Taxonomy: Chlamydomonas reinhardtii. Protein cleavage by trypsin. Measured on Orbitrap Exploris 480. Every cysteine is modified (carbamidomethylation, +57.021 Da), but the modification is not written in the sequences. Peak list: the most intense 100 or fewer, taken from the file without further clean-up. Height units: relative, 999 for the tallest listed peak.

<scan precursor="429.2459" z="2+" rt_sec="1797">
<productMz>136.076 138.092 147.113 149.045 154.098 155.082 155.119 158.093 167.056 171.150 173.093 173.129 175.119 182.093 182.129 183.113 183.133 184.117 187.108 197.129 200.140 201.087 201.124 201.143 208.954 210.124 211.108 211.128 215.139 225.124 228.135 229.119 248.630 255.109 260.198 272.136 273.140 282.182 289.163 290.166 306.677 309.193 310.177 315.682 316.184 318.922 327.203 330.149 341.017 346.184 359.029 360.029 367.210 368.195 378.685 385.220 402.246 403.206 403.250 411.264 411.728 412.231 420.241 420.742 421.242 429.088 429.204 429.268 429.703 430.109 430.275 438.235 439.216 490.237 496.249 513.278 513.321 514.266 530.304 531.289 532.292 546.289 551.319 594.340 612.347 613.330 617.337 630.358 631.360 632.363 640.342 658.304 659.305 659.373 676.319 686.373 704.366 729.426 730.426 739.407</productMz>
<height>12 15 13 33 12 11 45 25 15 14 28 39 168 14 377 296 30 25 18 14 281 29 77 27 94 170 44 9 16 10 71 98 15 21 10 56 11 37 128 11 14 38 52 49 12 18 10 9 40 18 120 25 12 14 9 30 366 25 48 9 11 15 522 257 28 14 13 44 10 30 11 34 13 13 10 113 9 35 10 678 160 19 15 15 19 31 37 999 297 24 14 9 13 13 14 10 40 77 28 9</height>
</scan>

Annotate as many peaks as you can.
175.119: y1 +R, 289.163: y2 +N, 402.246: y3 +L, 531.289: y4 +E, 630.358: y5 +V, 315.682: y5++, 729.426: y6 +V, 228.135: b2 +QV, 327.203: b3 +V, 158.093: y1-NH3, 272.136: y2-NH3, 385.220: y3-NH3, 513.278: y4-H2O, 514.266: y4-NH3, 612.347: y5-H2O, 613.330: y5-NH3, 306.677: y5-H2O++, 210.124: b2-H2O, 211.108: b2-NH3, 309.193: b3-H2O, 310.177: b3-NH3, 438.235: b4-H2O, 439.216: b4-NH3, 551.319: b5-H2O, 200.140: a2, 420.241: precursor-H2O++, 201.124: internal VE-CO, 229.119: internal VE, 201.143: a2 M+1, 211.128: b2-H2O M+1, 273.140: y2-NH3 M+1, 290.166: y2 M+1, 316.184: y5++ M+1, 403.250: y3 M+1, 420.742: precursor-H2O++ M+1, 421.242: precursor-H2O++ M+2, 532.292: y4 M+1, 631.360: y5 M+1, 632.363: y5 M+2, 730.426: y6 M+1

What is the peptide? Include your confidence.
#1 QVVELNR [99%]

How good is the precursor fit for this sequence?
That is an error of +0.7 ppm, since the calculated m/z is 429.2456.

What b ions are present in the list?
b2 and b3.

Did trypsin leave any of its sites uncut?
None present.

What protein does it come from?
Photosystem II reaction center protein L (psbL, P32974), residues 9 to 15.